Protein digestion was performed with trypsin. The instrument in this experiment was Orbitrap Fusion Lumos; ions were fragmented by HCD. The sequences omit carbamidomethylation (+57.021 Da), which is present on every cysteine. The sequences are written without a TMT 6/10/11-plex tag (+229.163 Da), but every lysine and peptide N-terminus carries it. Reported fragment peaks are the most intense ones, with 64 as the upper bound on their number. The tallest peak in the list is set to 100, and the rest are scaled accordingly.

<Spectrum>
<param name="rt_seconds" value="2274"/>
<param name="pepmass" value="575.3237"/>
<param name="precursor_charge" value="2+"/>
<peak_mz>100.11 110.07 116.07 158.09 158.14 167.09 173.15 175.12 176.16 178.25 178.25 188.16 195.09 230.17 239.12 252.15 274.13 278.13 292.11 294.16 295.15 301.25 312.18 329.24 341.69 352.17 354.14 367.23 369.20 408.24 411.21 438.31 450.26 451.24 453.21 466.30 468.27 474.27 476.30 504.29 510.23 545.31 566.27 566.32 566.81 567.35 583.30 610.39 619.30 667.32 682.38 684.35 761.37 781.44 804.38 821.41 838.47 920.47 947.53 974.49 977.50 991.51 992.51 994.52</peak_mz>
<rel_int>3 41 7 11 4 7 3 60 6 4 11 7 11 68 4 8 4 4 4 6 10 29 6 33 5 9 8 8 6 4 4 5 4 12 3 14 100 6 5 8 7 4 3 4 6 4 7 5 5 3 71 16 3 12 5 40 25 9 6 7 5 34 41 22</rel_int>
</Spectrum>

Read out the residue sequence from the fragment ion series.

For precursor m/z 575.3237 and charge 2+: neutral mass 1148.633 Da.

y ions: C-terminus first, starting mass water plus a proton (19.018):
y1 175.12: +156.10 = R
y2 312.18: +137.06 = H
y3 369.20: +57.02 = G
y4 468.27: +99.07 = V
y5 583.30: +115.03 = D
y6 684.35: +101.05 = T
y7 821.41: +137.06 = H
Delta mass, final y ion to intact peptide (MH+): 328.23 = V with the terminal +229.16

Starting from a proton (1.007), the b series reads from the N-terminus:
b1 329.24: +328.23 = V with the terminal +229.16
b2 466.30: +137.06 = H
b3 567.35: +101.05 = T
b4 682.38: +115.03 = D
b5 781.44: +99.06 = V
b6 838.47: +57.03 = G
Going from the last b ion to the whole peptide (MH+ minus water): 293.16 = maybe H + R; order not shown

Calculated mass 1148.625 Da; matched peptide VHTDVGHR.

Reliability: very strong
Ion assignments:
  110.07 imm H
  158.09 y1-NH3
  167.09 internal GH-CO
  175.12 y1
  195.09 internal GH
  230.17 intact tag
  239.12 internal HT
  294.16 internal VGH
  295.15 y2-NH3
  301.25 a1
  312.18 y2
  329.24 b1
  341.69 b4^2
  352.17 y3-NH3
  354.14 internal HTD
  369.20 y3
  411.21 y7^2
  438.31 a2
  450.26 y4-H2O
  451.24 y4-NH3
  453.21 internal HTDV
  466.30 b2
  468.27 y4
  566.27 y5-NH3
  566.32 parent-H2O^2
  566.81 parent-NH3^2
  567.35 b3
  583.30 y5
  667.32 y6-NH3
  682.38 b4
  684.35 y6
  781.44 b5
  804.38 y7-NH3
  821.41 y7
  838.47 b6